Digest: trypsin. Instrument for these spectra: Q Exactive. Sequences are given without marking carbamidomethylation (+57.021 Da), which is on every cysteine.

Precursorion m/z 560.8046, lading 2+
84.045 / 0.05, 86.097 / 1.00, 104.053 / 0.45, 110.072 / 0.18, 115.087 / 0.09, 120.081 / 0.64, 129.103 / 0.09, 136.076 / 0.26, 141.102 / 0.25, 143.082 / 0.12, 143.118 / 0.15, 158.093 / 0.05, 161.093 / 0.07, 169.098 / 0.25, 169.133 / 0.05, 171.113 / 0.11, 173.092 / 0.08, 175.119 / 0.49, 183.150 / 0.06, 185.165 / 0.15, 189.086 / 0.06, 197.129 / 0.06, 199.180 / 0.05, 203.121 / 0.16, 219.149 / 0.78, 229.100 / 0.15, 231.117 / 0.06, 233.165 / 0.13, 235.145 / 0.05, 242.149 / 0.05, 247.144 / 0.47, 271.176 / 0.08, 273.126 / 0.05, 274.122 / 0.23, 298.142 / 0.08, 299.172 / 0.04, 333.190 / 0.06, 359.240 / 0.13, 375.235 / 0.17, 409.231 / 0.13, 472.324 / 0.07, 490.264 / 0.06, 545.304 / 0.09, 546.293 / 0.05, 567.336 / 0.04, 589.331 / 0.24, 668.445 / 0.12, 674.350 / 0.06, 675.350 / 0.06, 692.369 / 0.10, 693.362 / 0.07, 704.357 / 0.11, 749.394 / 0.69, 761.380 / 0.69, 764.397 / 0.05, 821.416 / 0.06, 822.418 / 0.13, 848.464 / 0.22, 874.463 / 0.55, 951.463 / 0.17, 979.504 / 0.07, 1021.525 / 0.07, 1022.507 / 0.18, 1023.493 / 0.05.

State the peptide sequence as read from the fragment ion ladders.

Precursor: m/z 560.8046; charge: 2+; neutral mass: 1119.595 Da.

We read the y series from the C-terminus, starting from water plus a proton (19.018):
y1 175.119: +156.101 = R
y3 375.235: +200.116 = a mass that would fit L/I + S, or T + V
y4 490.264: +115.029 = D
y5 589.331: +99.067 = V
y6 704.357: +115.026 = D
y7 761.380: +57.023 = G
y8 874.463: +113.083 = L/I
y9 1021.525: +147.062 = F
What remains between the final y ion and the whole peptide (MH+)? 99.08 = V

From these steps alone: VFLGDVD(200.116 Da)R. Leu and Ile weigh the same, so both are written L.

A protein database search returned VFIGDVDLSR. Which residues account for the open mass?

Gap 200.116 -> LS (200.116)
Total: 1119.592 Da calculated, 1119.595 Da from the precursor.

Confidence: 99%
Marked peaks: immonium L/I at 86.097; a2 at 219.149; y7 at 761.380; immonium F at 120.081; y8 at 874.463; y1 at 175.119; b2 at 247.144; y5 at 589.331; y3 at 375.235; internal IG-CO at 143.118; internal IG at 171.113; y6 at 704.357; y9 at 1021.525; y4 at 490.264; y1-NH3 at 158.093
Probably co-isolated: AAMVGFADALR, charge 2, m/z 561.29; its peaks: b2 at 143.082; b3 at 274.122; y3 at 359.240; y5 at 545.304; y6 at 692.369; y7 at 749.394; y8 at 848.464; y9 at 979.504